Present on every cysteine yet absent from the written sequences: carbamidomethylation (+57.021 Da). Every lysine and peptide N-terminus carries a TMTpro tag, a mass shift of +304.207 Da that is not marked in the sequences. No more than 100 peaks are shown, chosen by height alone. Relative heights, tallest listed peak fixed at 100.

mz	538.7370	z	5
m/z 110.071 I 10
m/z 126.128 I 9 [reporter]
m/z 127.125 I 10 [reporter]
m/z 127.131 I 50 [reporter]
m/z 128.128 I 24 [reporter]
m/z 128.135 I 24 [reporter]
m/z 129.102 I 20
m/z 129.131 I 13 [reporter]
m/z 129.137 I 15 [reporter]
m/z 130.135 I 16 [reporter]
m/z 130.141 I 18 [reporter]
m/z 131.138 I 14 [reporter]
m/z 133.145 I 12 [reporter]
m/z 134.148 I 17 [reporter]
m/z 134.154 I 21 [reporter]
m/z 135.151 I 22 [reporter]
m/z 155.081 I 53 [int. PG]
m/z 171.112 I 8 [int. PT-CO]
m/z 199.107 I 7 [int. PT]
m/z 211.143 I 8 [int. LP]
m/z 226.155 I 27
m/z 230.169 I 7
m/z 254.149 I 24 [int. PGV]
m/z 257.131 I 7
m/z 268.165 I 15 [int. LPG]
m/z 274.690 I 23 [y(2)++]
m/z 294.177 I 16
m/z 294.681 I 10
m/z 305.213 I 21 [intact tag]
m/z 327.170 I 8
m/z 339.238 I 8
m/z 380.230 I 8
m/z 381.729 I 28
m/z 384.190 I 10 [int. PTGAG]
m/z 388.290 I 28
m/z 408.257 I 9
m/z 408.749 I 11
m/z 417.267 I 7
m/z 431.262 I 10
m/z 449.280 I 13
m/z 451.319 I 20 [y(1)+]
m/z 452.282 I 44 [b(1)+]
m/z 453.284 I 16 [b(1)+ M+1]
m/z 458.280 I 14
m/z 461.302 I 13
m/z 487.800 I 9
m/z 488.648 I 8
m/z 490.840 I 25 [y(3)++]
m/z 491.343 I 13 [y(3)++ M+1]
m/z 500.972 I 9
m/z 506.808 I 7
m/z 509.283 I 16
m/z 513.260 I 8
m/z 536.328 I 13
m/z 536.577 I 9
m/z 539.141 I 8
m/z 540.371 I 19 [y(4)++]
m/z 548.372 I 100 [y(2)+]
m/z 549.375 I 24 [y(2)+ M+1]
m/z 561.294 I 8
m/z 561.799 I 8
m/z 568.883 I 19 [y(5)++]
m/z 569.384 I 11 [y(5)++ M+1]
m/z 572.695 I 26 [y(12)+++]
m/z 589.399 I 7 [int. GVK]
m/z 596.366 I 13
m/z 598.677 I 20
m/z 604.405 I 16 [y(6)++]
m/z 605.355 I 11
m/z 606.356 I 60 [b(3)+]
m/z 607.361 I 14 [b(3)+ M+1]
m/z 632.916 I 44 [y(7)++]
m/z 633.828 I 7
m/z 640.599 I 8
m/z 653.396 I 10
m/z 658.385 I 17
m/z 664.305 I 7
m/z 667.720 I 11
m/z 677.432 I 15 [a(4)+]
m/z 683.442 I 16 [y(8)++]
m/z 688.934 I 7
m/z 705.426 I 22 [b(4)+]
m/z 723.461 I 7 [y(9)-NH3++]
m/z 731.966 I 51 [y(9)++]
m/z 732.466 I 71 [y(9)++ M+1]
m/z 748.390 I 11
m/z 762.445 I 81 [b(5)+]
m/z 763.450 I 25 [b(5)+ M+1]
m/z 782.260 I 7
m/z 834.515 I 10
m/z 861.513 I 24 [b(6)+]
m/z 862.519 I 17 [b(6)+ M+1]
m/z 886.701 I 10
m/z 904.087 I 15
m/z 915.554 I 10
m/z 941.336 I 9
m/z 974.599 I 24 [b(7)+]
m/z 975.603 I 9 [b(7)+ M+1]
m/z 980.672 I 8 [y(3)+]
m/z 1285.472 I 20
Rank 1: FPGVGVLPGVPTGAGVKPK, confident, 99%
Share of listed intensity explained: 69%
Bonds covered: 15 of 18
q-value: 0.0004
Protein match: Elastin (ELN, P15502)
Protein positions: 160-178
Organism: Homo sapiens
Order not shown by the fragments: P2-G3, P8-V10

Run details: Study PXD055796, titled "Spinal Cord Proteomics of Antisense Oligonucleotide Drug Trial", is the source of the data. Taxon: Homo sapiens. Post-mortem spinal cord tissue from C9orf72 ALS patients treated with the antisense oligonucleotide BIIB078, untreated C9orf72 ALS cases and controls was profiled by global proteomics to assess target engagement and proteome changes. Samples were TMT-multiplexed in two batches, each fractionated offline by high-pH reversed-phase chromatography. Digestion: trypsin. Fragmentation: HCD; instrument: Orbitrap Astral.